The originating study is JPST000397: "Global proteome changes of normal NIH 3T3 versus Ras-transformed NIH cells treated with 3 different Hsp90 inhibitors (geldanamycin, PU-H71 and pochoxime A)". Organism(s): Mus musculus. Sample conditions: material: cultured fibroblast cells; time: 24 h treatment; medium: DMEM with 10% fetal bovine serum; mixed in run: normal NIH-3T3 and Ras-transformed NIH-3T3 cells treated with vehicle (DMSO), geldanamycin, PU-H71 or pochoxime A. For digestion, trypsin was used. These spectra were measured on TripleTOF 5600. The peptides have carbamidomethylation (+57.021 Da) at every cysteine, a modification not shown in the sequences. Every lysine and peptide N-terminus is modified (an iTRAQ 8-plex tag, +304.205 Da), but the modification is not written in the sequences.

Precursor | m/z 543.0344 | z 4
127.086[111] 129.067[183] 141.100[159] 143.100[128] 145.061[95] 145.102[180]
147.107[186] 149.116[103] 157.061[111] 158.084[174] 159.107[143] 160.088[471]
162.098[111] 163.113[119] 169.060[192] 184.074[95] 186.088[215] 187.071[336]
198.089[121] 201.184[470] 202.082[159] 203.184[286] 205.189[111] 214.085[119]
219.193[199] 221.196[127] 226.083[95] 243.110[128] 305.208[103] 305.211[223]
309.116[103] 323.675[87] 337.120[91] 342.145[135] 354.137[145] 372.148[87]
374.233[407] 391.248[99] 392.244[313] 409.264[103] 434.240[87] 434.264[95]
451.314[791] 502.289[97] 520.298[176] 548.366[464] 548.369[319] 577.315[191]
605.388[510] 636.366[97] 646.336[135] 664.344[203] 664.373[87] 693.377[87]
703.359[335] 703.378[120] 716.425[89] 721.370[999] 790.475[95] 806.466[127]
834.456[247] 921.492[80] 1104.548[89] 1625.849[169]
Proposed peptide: SQGSGLSSGGAGEGQGPK (confidence 99%)
PTMs: only the fixed ones
Error: -9.1 ppm
Share of listed intensity explained: 43%
Protein's organism: Mus musculus
Peak identities:
127.086[111][n/a] 129.067[183][n/a] 141.100[159][n/a] 143.100[128][n/a] 145.061[95][n/a] 145.102[180][n/a]
147.107[186][n/a] 149.116[103][n/a] 157.061[111][n/a] 158.084[174][n/a] 159.107[143][n/a] 160.088[471][n/a]
162.098[111][n/a] 163.113[119][n/a] 169.060[192][n/a] 184.074[95][n/a] 186.088[215][n/a] 187.071[336][n/a]
198.089[121][n/a] 201.184[470][n/a] 202.082[159][GSG internal] 203.184[286][n/a] 205.189[111][n/a] 214.085[119][n/a]
219.193[199][n/a] 221.196[127][n/a] 226.083[95][n/a] 243.110[128][n/a] 305.208[103][n/a] 305.211[223][cleaved tag]
309.116[103][n/a] 323.675[87][n/a] 337.120[91][n/a] 342.145[135][n/a] 354.137[145][n/a] 372.148[87][GEGQ internal]
374.233[407][n/a] 391.248[99][n/a] 392.244[313][b1] 409.264[103][n/a] 434.240[87][n/a] 434.264[95][n/a]
451.314[791][y1] 502.289[97][b2-H2O] 520.298[176][b2] 548.366[464][n/a] 548.369[319][y2] 577.315[191][b3]
605.388[510][y3] 636.366[97][n/a] 646.336[135][b4-H2O] 664.344[203][b4] 664.373[87][n/a] 693.377[87][a5]
703.359[335][b5-H2O] 703.378[120][n/a] 716.425[89][y4-NH3] 721.370[999][b5] 790.475[95][y5] 806.466[127][a6]
834.456[247][b6] 921.492[80][b7] 1104.548[89][b10-H2O] 1625.849[169][n/a]